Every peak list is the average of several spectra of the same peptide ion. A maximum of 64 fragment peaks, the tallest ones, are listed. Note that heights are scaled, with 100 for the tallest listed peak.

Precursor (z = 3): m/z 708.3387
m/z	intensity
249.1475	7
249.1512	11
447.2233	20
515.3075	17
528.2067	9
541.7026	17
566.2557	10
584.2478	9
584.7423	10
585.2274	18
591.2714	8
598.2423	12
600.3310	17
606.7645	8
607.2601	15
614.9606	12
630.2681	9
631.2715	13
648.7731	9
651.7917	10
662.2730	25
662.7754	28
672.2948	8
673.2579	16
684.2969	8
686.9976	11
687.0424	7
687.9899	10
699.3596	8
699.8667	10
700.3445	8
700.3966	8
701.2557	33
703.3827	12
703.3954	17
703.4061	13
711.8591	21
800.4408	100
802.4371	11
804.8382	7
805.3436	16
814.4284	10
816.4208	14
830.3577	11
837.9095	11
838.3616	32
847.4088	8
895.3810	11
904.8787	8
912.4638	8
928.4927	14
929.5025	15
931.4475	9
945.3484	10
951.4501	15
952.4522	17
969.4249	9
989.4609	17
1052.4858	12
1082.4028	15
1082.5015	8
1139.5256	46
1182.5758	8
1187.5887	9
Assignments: 515.3075 = y5, 703.3954 = y7, 800.4408 = y8, 928.4927 = y9, 711.8591 = y13²⁺, 837.9095 = y15²⁺, 701.2557 = b5, 945.3484 = b7, 1082.4028 = b8, 541.7026 = b8²⁺, 598.2423 = b9²⁺, 662.2730 = b10²⁺, 804.8382 = b13²⁺, 249.1512 = y5-H2O²⁺, 895.3810 = b15-NH3²⁺, 673.2579 = a5, 686.9976 = precursor-CH4SO³⁺, 662.7754 = b10²⁺ 13C, 929.5025 = y9 13C
Hits: {"FDWDHPM[Oxidation]HLQPTSPTAVK": "90%"}
Modified residues: oxidation on M7
Elemental formula: C96H139N25O28S
Calculated mass: 2121.9942 Da
Explained intensity: 42%
Backbone bonds with an ion: 8 of 17

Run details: The biological source of the sample is Zea mays. MS2 fragmentation method: CID.